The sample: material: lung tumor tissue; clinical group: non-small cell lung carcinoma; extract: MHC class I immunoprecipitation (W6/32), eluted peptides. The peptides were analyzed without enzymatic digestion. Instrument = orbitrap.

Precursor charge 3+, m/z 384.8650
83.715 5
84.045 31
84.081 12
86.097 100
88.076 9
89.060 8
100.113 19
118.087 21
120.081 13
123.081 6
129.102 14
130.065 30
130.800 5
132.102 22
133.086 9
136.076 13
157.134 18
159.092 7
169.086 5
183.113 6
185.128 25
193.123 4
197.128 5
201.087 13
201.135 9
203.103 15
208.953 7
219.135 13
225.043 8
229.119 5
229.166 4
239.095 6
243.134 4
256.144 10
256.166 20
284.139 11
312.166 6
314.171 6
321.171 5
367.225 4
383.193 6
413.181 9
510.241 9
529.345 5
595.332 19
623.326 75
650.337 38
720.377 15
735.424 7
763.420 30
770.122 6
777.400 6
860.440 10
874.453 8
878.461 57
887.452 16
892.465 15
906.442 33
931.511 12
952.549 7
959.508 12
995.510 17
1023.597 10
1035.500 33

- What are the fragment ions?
  y1	118.087
b5	623.326
b5++	312.166
b6	720.377
b8	1035.500
y2-H2O	229.119
b2-H2O	183.113
a5	595.332
int. PWE	413.181
int. SREH	510.241
immonium E-H2O	84.045
immonium L/I	86.097
immonium W	159.092

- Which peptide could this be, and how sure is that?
  ISREHPWEV
How sure: 95%

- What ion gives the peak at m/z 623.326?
  m/z 623.326 is b5: the first 5 residues (ISREH), charge 1+.